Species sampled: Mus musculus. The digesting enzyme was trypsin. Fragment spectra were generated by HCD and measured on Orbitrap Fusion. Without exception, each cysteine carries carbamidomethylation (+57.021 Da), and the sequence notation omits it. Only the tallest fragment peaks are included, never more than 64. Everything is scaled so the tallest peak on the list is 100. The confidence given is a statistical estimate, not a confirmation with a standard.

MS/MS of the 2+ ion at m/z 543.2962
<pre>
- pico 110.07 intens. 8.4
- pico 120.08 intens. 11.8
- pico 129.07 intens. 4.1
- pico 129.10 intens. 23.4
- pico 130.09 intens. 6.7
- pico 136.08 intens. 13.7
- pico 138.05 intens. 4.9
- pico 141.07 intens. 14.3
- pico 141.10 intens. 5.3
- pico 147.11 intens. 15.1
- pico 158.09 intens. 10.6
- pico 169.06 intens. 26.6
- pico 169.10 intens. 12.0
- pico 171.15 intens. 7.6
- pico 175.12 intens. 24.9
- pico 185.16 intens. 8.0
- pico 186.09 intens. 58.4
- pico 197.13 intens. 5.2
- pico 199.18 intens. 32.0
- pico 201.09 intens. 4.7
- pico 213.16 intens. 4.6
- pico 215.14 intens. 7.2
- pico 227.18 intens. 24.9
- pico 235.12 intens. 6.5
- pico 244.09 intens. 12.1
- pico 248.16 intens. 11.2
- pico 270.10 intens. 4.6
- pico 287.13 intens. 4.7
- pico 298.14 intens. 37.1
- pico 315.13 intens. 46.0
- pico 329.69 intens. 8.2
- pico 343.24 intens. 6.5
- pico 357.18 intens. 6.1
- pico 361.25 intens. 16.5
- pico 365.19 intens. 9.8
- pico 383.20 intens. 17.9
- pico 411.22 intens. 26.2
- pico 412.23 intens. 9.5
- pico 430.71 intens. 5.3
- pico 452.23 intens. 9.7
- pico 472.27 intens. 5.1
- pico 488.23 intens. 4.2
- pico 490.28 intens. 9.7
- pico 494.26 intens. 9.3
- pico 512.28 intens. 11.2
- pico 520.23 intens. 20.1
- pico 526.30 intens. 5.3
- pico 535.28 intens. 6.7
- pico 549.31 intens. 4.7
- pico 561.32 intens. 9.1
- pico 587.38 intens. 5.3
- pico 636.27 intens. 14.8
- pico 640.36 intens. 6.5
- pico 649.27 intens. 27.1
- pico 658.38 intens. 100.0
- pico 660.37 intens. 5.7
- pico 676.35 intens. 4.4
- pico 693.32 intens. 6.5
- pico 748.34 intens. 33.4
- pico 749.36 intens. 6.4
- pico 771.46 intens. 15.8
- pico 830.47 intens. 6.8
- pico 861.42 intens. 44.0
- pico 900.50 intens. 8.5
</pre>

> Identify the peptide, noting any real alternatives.
ANELPAELTK [secure]

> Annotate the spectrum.
129.10 is y1-H2O | 130.09 is y1-NH3 | 147.11 is y1 | 158.09 is a2 | 169.06 is b2-NH3 | 186.09 is b2 | 248.16 is y2 | 287.13 is a3 | 298.14 is int(PAE) | 315.13 is b3 | 329.69 is y6++ | 343.24 is y3-H2O | 357.18 is int(NEL) | 361.25 is y3 | 472.27 is y4-H2O | 490.28 is y4 | 561.32 is y5 | 640.36 is y6-H2O | 658.38 is y6 | 771.46 is y7 | 900.50 is y8

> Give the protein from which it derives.
Ankyrin repeat domain 29 (Ankrd29, D3YVV3), residues 275 to 284.

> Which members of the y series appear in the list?
y1, y2, y3, y4, y5, y6, y7 and y8.